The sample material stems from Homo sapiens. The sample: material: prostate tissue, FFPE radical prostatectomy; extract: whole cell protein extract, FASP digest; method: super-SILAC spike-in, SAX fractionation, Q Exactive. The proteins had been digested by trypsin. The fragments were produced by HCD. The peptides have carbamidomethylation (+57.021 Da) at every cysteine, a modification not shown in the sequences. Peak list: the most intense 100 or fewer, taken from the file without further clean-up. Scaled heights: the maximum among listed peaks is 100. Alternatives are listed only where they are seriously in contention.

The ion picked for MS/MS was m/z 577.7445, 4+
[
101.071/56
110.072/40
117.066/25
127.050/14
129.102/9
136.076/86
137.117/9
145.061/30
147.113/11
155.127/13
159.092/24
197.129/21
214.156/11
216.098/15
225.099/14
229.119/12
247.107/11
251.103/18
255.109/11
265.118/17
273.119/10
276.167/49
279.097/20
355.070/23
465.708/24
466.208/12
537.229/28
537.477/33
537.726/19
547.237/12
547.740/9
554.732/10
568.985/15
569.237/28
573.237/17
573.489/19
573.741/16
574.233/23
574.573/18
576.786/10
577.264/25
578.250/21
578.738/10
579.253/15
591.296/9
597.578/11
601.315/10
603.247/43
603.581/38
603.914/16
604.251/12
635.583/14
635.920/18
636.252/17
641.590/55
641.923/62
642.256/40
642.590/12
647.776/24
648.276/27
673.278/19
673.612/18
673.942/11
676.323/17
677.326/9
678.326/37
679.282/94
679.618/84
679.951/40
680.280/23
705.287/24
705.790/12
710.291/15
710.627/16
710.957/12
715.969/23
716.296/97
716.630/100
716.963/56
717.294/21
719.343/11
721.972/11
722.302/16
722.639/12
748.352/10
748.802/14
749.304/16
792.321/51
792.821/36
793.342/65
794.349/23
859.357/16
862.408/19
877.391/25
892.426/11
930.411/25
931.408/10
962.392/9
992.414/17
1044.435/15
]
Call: GSQIDSHSSN[Deamidated]SNYHDSWETR
Conf.: fair
Close rivals: GSQIDSHSSNSN[Deamidated]YHDSWETR (speculative)
The doubt is over which residue is modified.
Protein's organism: Homo sapiens; Precursor neutral mass: 2306.949 Da
Peak annotations under the best match: 101.071: imm. Q, 110.072: imm. H, 117.066: a2, 127.050: b2-H2O, 136.076: imm. Y, 145.061: b2, 159.092: imm. W, 216.098: internal SQ, 225.099: internal SH, 229.119: internal ID, 255.109: b3-H2O, 273.119: b3, 276.167: y2, 465.708: y7^2, 466.208: y7^2+i, 547.237: y8^2, 547.740: y8^2+i, 573.237: b16^3, 573.489: p-NH3^4, 573.741: p-NH3^4+i, 574.233: y14^3, 574.573: y14^3+i, 591.296: y4, 603.247: y15^3, 603.581: y15^3+i, 603.914: y15^3+2i, 604.251: y15^3+3i, 641.590: y16^3, 641.923: y16^3+i, 642.256: y16^3+2i, 642.590: y16^3+3i, 647.776: y10^2, 648.276: y10^2+i, 678.326: y5, 679.282: y17^3, 679.618: y17^3+i, 679.951: y17^3+2i, 680.280: y17^3+3i, 705.287: y11^2, 705.790: y11^2+i, 721.972: y18^3, 722.302: y18^3+i, 722.639: y18^3+2i, 748.802: y12^2, 749.304: b14-H2O^2, 792.321: y13^2, 792.821: y13^2+i, 793.342: y6, 794.349: y6+i, 930.411: y7, 931.408: y7+i